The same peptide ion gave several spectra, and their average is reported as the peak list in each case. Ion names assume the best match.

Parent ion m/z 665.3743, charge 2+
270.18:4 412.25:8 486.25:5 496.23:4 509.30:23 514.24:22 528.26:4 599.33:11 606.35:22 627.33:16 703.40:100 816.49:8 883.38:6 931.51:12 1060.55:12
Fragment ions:
b3	270.18
y4	412.25
a5	486.25
b5-H2O	496.23
y5	509.30
b5	514.24
a6	599.33
y6	606.35
b6	627.33
y7	703.40
y8	816.49
y9	931.51
y10	1060.55
Likeliest peptide: GVIEDIPPPPPAK, probability 0.99
Modified residues: none
Calculated mass: 1328.7340 Da
Order not fixed by the main ion series: G1-I3, P10-K13

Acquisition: This one is from Zea mays. The fragmentation method was CID.